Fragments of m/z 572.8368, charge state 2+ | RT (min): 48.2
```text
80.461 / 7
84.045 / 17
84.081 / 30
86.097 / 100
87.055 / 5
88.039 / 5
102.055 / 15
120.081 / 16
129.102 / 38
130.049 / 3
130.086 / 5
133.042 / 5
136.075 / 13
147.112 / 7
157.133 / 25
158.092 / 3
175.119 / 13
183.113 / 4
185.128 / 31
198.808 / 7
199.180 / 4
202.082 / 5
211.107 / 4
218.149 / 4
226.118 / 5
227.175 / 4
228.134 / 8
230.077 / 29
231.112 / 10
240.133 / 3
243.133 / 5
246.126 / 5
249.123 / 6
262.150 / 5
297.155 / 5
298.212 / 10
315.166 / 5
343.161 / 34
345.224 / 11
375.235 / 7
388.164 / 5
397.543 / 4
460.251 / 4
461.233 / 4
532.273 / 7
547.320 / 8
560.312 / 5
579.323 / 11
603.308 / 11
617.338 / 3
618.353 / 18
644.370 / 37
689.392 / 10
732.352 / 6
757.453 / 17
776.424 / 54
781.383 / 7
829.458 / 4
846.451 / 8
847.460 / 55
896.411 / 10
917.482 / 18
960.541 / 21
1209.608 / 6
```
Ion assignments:
86.097: immonium L/I
157.133: a2
158.092: y1-NH3
175.119: y1
185.128: b2
199.180: internal-LL-CO
227.175: internal-LL
298.212: b3
547.320: y5
618.353: y6
689.392: y7
776.424: y8
829.458: y9-H2O
847.460: y9
960.541: y10
Candidate peptides: {"ALLASAATSALR": "99%"}
Modified residues: none; Theoretical neutral mass: 1143.6612 Da; Share of listed intensity explained: 42%; From protein: Transmembrane protein 33 (G4VEZ9); Protein positions: 65-76; Species: Schistosoma mansoni
Apparently also in the isolation window: LNC(cam)LALDAVR, 2+, precursor 572.81. Ions: b2 228.134, y3 345.224, b3 388.164, y4 460.251, y6 644.370, y7 757.453, y8 917.482

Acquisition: Material from Schistosoma mansoni was analysed. The sample: material: esophageal fragment of adult worm; time: adult, 45 days after mouse infection. Proteins were subjected to digestion with trypsin. Tandem mass spectra were obtained on Q Exactive HF.